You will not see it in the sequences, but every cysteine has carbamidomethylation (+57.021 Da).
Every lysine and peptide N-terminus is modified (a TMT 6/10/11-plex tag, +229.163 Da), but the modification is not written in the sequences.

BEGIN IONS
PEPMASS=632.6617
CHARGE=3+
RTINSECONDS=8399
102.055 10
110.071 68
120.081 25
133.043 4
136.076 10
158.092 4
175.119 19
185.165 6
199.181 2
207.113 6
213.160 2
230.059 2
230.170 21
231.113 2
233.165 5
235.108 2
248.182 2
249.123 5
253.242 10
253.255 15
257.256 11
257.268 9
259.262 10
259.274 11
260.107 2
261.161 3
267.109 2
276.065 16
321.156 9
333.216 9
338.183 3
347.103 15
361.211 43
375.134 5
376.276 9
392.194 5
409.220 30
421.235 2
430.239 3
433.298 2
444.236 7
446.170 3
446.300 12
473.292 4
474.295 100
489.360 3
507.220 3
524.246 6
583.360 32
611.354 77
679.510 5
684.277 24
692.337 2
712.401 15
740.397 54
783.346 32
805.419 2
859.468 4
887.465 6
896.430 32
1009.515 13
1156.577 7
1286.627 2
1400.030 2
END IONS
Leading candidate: MLHEFILVCDAYR
Confidence in the match: 99%
Modifications: only the fixed ones | Molecular formula: C83[13C]4H135N20[15N]O22S2 | Monoisotopic mass: 1894.9637 Da | Precursor mass error: -0.2 ppm | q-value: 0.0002 | Protein: Coatomer subunit beta (MGAL_10B014351, A0A8B6F1F4) | Residues: 115-127 | Species: Mytilus galloprovincialis | Precursor neutral mass: 1894.963 Da | Order not shown by the fragments: none
Peaks accounted for: 102.06 [Imm-E], 110.07 [Imm-H], 120.08 [Imm-F], 133.04 [Imm-C(cam)], 136.08 [Imm-Y], 158.09 [y1-NH3], 175.12 [y1], 185.17 [int LV-CO], 207.11 [int AY-CO], 213.16 [int LV], 230.17 [intact tag], 233.17 [int FI-CO], 235.11 [int AY], 260.11 [int VC], 261.16 [int FI], 267.11 [int HE], 276.07 [int CD], 321.16 [y2-NH3], 333.22 [a1], 338.18 [y2], 347.10 [int CDA], 361.21 [b1], 375.13 [int VCD], 392.19 [y3-NH3], 409.22 [y3], 444.24 [b5^2], 446.17 [int VCDA], 446.30 [a2], 474.30 [b2], 507.22 [y4-NH3], 524.25 [y4], 583.36 [a3], 611.35 [b3], 684.28 [y5], 712.40 [a4], 740.40 [b4], 783.35 [y6], 859.47 [a5], 887.47 [b5], 896.43 [y7], 1009.52 [y8], 1156.58 [y9]

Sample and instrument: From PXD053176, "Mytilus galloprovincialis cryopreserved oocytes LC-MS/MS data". The sample is from Mytilus galloprovincialis. Recorded for this sample: material: oocytes; multiplexed conditions: seawater control, DMSO 1.5 M, ethylene glycol 1.5 M, each cryoprotectant with flash freezing or monitored slow freezing; fraction: 6. Proteolysis: trypsin. The mass spectrometer used for acquisition was LTQ Orbitrap Elite.